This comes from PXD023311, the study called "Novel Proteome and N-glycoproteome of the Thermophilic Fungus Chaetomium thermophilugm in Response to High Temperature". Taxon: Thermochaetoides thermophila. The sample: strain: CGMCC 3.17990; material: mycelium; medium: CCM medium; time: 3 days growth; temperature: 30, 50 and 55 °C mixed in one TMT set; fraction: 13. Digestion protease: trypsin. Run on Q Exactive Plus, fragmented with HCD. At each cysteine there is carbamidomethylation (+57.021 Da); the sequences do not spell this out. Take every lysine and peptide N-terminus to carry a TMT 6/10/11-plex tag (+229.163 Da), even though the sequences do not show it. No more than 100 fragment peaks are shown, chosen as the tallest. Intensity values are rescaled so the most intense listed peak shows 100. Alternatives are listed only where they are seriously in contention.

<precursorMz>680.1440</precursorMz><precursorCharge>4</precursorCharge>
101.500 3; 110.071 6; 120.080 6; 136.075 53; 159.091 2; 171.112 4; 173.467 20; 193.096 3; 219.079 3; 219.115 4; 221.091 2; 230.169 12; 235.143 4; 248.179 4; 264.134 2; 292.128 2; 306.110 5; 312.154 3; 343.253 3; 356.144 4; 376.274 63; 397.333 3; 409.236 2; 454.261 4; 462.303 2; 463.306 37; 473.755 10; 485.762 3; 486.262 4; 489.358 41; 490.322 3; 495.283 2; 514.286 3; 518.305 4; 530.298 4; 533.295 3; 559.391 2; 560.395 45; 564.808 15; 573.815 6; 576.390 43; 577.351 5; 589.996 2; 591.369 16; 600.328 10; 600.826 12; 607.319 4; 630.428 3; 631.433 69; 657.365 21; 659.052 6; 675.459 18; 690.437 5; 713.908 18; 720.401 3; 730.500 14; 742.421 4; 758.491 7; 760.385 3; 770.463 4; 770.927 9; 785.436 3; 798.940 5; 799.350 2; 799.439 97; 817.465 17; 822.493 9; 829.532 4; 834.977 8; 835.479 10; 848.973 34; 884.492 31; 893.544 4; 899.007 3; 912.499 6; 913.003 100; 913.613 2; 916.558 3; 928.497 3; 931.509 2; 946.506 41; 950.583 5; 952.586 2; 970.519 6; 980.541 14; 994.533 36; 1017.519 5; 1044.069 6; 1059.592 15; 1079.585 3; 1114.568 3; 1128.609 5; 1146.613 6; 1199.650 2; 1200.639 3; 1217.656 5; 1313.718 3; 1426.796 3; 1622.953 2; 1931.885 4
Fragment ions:
  376.274 y1 +K
  489.358 y2 +I
  560.395 y3 +A
  631.433 y4 +A
  730.500 y5 +V
  950.583 y7 +GY
  1200.639 b9
  600.826 b9^2
  1313.718 b10 +I
  657.365 b10^2
  1426.796 b11 +I
  713.908 b11^2
  742.421 b12^2 +G
  770.927 b13^2 +G
  799.439 b14^2 +G
  848.973 b15^2 +V
  884.492 b16^2 +A
  913.003 b17^2 +G
  994.533 b18^2 +Y
  1044.069 b19^2 +V
  1079.585 b20^2 +A
  171.112 int(IG)
  193.096 int(GY-28)
  221.091 int(GY)
  292.128 int(AGY)
  136.075 imm. Y
  230.169 intact tag
Putative peptide: ATEADRDLVIIGGGVAGYVAAIK (prob. 99%)
Formula: C116[13C]8H207N29[15N]2O36
Precursor mass error: -2.2 ppm
Matched intensity: 58%
Cleavages seen: 14 of 22
Protein: Dihydrolipoamide dehydrogenase (CTHT_0048590, G0SB20)
Neutral mass: 2716.547 Da